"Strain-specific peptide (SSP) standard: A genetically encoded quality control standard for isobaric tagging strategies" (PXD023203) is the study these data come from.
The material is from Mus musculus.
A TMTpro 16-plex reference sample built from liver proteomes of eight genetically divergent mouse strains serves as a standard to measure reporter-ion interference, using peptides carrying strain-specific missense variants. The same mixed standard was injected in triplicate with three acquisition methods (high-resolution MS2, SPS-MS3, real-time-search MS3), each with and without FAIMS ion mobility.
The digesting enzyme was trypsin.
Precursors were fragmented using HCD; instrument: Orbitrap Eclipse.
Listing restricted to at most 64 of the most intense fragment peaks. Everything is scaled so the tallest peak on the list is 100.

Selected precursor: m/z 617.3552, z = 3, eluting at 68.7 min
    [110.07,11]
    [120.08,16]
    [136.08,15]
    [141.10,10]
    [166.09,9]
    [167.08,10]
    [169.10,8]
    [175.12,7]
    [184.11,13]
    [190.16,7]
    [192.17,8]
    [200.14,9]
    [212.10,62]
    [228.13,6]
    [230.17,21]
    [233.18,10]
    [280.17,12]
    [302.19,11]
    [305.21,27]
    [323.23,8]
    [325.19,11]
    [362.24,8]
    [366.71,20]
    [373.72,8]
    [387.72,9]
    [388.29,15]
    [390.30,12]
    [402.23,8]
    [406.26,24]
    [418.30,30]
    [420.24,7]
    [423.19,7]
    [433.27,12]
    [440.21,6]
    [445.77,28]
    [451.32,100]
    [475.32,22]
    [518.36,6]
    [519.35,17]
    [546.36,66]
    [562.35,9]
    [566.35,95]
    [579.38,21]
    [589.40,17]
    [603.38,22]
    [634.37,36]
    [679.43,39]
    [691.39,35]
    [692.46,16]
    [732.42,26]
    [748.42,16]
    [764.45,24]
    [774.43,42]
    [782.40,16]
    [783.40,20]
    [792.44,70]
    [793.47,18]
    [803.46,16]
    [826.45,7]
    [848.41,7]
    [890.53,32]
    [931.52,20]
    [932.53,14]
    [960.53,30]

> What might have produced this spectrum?
[TMTpro]-TLDGTPAPNIDK[TMTpro] [almost certain]

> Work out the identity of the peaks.
451.32 [y1], 566.35 [y2], 679.43 [y3], 793.47 [y4], 890.53 [y5], 445.77 [y5^2], 406.26 [b1], 519.35 [b2], 634.37 [b3], 691.39 [b4], 792.44 [b5], 960.53 [b7], 774.43 [b5-18], 764.45 [a5], 932.53 [a7], 141.10 [int(PA-28)], 169.10 [int(PA)], 184.11 [int(PN-28)], 200.14 [int(NI-28)], 212.10 [int(PN)], 228.13 [int(NI)], 325.19 [int(PNI)], 440.21 [int(PNID)], 305.21 [cleaved tag]

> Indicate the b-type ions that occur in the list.
b1, b2, b3, b4, b5 and b7.

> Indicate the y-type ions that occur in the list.
y1, y2, y3, y4 and y5.

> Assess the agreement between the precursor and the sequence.
The theoretical m/z is 617.3554, which gives an error of -0.2 ppm.